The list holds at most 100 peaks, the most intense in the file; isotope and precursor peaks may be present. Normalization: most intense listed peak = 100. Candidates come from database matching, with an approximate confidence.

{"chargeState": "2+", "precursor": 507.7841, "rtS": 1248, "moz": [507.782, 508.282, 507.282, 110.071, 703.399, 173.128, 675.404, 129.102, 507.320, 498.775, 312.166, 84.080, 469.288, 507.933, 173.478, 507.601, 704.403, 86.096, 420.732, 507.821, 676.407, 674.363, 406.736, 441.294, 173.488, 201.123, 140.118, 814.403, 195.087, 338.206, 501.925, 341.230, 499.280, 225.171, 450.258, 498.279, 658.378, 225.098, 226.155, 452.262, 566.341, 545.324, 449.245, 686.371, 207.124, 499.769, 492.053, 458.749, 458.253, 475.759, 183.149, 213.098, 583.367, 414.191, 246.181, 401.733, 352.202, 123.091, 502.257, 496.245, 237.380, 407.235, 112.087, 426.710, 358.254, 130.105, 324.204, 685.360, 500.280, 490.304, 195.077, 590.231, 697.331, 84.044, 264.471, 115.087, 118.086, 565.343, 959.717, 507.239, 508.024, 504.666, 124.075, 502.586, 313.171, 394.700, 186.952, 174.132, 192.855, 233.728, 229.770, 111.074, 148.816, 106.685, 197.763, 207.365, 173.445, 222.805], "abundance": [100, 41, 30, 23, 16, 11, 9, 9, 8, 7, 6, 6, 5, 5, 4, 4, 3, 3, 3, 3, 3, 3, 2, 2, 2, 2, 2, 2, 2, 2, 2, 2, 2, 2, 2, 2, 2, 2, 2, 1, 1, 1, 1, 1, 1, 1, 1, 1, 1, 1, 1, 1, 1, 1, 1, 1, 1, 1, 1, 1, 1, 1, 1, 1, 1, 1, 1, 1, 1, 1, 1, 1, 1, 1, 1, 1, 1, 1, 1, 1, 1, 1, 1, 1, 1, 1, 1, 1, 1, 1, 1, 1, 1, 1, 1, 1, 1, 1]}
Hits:
- RIAQPHHGV | 0.98
Modified residues: none | Precursor mass error: +1.7 ppm | Share of listed intensity explained: 50% | Cleavages seen: 6 of 8 | Protein: Disks large-associated protein 5 (DLGAP5, Q15398) | Location: 422-430 | Order not fixed by the main ion series: R1-A3
What each peak is:
118.086	y1
312.166	y3
341.230	b3
469.288	b4
566.341	b5
703.399	b6
352.202	b6^2+
420.732	b7^2+
449.245	b8^2+
324.204	b3-NH3
452.262	b4-NH3
686.371	b6-NH3
441.294	a4
675.404	a6
498.775	precursor-H2O^2+
507.782	precursor^2+
84.044	immonium Q-NH3
86.096	immonium L/I
110.071	immonium H
112.087	immonium R-NH3
111.074	immonium H iso1
313.171	y3 iso1
499.280	precursor-H2O^2+ iso1
676.407	a6 iso1
704.403	b6 iso1

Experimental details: Sample organism: Homo sapiens. Recorded for this sample: run type: fraction series; strain: SK-N-MC expressing HLA-A*02:01; material: cells; health: Ewing sarcoma; treatment: interferon gamma; dose: 100 IU/mL; time: 24 h; extract: HLA class I peptides (bb7.2 immunoprecipitation); fraction: 9. Enzyme field: none; sample not digested. Fragmentation by HCD; spectra measured on Orbitrap Fusion.